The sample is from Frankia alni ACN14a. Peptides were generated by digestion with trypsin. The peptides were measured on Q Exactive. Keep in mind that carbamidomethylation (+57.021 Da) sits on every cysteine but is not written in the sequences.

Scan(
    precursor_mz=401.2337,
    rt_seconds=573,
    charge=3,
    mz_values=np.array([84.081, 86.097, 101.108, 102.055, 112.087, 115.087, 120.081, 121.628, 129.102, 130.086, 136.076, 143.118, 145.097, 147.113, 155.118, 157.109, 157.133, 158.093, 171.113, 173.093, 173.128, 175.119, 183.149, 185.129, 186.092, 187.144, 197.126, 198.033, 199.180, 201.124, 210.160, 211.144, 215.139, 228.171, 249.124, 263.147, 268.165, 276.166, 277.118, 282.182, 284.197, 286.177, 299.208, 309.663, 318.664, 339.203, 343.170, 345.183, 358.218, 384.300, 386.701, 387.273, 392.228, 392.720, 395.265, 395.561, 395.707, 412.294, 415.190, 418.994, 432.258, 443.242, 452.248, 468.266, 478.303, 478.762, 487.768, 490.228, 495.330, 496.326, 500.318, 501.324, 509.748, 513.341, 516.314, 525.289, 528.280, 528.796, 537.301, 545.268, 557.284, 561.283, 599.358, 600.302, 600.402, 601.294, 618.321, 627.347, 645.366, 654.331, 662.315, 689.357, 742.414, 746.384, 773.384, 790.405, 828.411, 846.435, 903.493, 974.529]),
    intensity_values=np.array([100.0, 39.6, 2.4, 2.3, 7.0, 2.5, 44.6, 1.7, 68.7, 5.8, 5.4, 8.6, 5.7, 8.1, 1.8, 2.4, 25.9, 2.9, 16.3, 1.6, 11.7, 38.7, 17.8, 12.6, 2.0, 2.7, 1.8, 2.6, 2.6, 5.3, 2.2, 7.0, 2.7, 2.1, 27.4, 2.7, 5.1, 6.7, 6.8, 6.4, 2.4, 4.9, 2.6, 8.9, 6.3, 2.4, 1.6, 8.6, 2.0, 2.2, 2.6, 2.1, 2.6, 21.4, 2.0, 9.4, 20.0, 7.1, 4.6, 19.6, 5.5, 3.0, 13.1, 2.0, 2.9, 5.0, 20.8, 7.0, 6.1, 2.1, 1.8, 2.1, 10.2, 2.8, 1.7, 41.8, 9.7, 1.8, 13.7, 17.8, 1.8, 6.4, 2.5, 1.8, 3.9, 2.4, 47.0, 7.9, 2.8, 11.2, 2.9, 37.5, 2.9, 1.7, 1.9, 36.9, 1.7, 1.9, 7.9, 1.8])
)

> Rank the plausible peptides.
1) KVALTAGEREK (99%)

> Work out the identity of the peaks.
{"y1": 147.11, "y3": 432.26, "y5": 618.32, "y5^2": 309.66, "y6": 689.36, "y6^2": 345.18, "y7": 790.41, "y7^2": 395.71, "y8": 903.49, "y8^2": 452.25, "y9": 974.53, "y9^2": 487.77, "y10^2": 537.30, "b2": 228.17, "b3": 299.21, "b4": 412.29, "b5": 513.34, "y1-H2O": 129.10, "y1-NH3": 130.09, "y5-NH3": 601.29, "y7-NH3": 773.38, "y7-H2O^2": 386.70, "y8-H2O^2": 443.24, "y9-H2O^2": 478.76, "y10-NH3^2": 528.80, "b2-H2O": 210.16, "b2-NH3": 211.14, "b3-NH3": 282.18, "b4-NH3": 395.27, "b5-H2O": 495.33, "a1": 101.11, "a4": 384.30, "p-NH3^3": 395.56, "internal ALT-H2O": 268.17, "internal VAL": 284.20, "internal ALT": 286.18, "internal GER": 343.17, "imm(K-NH3)": 84.08, "imm(L/I)": 86.10, "imm(E)": 102.06, "imm(R-NH3)": 112.09}

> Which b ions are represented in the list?
b2, b3, b4 and b5.